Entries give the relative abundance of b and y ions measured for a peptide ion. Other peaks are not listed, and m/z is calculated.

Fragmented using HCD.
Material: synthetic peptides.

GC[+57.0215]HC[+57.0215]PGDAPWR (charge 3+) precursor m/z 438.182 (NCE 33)
175.119(490) [y1]
229.629(430) [y3++]
258.078(20) [b4++]
306.604(20) [b5++]
335.115(20) [b6++]
355.118(130) [b3]
361.198(340) [y2]
392.629(90) [b7++]
458.251(999) [y3]
515.149(260) [b4]
529.288(440) [y4]
612.202(20) [b5]
644.315(240) [y5]
669.223(130) [b6]
701.337(90) [y6]
784.250(120) [b7]
798.389(20) [y7]

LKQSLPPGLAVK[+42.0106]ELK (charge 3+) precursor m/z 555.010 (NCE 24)
147.113(20) [y1]
242.186(30) [b2]
260.197(30) [y2]
329.710(50) [y5++]
334.211(90) [b6++]
365.229(110) [y6++]
382.737(20) [b7++]
389.239(20) [y3]
411.248(50) [b8++]
421.771(30) [y7++]
457.277(60) [b4]
467.790(70) [b9++]
498.808(100) [y9++]
503.308(50) [b10++]
547.334(999) [y10++]
559.345(150) [y4]
570.361(250) [b5]
658.413(220) [y5]
667.414(40) [b6]
702.417(30) [b13++]
711.422(10) [y13++]
729.451(330) [y6]
775.469(30) [y14++]
821.488(140) [b8]
842.535(50) [y7]
899.556(150) [y8]
934.572(70) [b9]
996.609(280) [y9]
1005.609(40) [b10]
1093.662(30) [y10]

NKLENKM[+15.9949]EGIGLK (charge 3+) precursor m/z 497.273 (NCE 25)
147.113(393) [y1]
243.140(36) [b4++]
260.197(71) [y2]
317.218(416) [y3]
364.208(333) [b6++]
382.205(178) [y7++]
430.302(167) [y4]
437.726(321) [b7++]
446.252(36) [y8++]
485.272(178) [b4]
487.324(892) [y5]
502.247(143) [b8++]
503.273(476) [y9++]
530.758(83) [b9++]
587.300(202) [b10++]
599.315(83) [b5]
615.811(369) [b11++]
616.366(999) [y6]
624.337(167) [y11++]
672.353(238) [b12++]
688.384(630) [y12++]
727.410(107) [b6]
763.402(571) [y7]

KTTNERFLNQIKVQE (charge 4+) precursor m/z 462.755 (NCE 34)
148.060(999) [y1]
223.124(12) [b4++]
230.150(37) [b2]
276.119(62) [y2]
365.696(160) [b6++]
375.187(37) [y3]
439.230(247) [b7++]
445.241(37) [b4]
495.772(271) [b8++]
503.282(222) [y4]
524.967(62) [b13+++]
552.793(345) [b9++]
616.366(62) [y5]
616.823(321) [b10++]
673.365(160) [b11++]
730.384(12) [b6]
737.412(25) [b12++]
1104.580(25) [b9]